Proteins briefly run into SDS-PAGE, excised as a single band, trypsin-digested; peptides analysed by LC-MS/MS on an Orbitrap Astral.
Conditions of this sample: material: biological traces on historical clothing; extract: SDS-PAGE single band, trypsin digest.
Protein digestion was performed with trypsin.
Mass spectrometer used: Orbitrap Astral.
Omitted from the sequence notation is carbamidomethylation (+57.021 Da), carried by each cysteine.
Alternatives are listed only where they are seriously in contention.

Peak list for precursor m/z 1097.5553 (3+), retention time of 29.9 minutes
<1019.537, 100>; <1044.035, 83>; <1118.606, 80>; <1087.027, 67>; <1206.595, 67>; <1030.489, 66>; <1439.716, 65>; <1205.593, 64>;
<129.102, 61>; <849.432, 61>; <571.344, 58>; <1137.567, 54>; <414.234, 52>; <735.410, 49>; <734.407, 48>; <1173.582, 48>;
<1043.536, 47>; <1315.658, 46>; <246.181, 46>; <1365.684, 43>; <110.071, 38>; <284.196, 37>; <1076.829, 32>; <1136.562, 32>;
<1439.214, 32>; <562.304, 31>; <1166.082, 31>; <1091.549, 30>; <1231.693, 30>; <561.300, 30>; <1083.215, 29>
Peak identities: y2+ = 246.181, y5+ = 571.344, y6+ = 734.407, y7+ = 849.432, y9+ = 1019.537, y10+ = 1118.606, y11+ = 1231.693, y19++ = 1043.536, y25++ = 1365.684, y26++ = 1439.214, b4+ = 414.234, b5+ = 561.300, b11+ = 1205.593, b19++ = 1030.489, b20++ = 1087.027, b21++ = 1136.562, y1-H2O+ = 129.102, prec-H2O+++ = 1091.549, H immonium = 110.071, y19++ isotope = 1044.035, b11+ isotope = 1206.595, y26++ isotope = 1439.716
Call: IGDKFTFSTAHPLTEGNQDIVGIDYPDLVK (confidence 90%)
Elemental formula: C149H228N36O48
Mass error: -2.0 ppm
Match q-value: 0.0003
Precursor neutral mass: 3289.644 Da
Order not shown by the fragments: I1-K4, T6-H11, P12-D19, G22-I23, P26-L28, V29-K30